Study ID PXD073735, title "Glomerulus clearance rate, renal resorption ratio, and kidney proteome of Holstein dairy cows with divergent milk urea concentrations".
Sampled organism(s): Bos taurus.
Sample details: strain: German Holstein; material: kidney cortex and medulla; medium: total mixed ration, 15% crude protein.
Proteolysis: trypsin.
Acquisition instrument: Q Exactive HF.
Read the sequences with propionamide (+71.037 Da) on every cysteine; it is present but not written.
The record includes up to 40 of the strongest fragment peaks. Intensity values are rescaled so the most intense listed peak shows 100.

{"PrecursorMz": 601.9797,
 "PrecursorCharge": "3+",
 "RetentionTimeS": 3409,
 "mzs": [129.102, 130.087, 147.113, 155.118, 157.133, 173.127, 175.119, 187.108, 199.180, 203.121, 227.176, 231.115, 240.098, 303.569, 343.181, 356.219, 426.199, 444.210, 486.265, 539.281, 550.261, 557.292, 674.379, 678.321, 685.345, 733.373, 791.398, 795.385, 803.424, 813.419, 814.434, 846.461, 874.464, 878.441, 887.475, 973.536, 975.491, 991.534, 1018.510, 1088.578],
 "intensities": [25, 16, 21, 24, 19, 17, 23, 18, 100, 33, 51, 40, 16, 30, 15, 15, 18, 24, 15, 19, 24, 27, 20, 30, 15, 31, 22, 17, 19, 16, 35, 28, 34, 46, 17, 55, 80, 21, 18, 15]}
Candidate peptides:
#1 QTDVLQQLSIQM[Oxidation]ANAK	near certain
PTMs: oxidation on M12
Molecular formula: C75H130N22O27S
Theoretical neutral mass: 1802.9196 Da
Error: -1.3 ppm
Intensity explained: 32%
Protein: Cytoplasmic dynein 1 heavy chain 1 (DYNC1H1, E1BDX8)
Residues: 1875-1890
Stretches of unproven order: Q1-V4, M12-A15
Fragment matches: 129.102 = y1-H2O, 130.087 = y1-NH3, 147.113 = y1, 426.199 = b4-H2O, 444.210 = b4, 486.265 = y5-CH4SO, 539.281 = b5-H2O, 550.261 = y5, 557.292 = b5, 678.321 = y6, 685.345 = b6, 791.398 = y7, 795.385 = b7-H2O, 813.419 = b7, 878.441 = y8, 991.534 = y9
Likely interfering peptide: VMVAEALDISR, charge 2, m/z 602.32; its peaks: 175.119 = y1, 231.115 = b2, 674.379 = y6, 803.424 = y7, 874.464 = y8, 973.536 = y9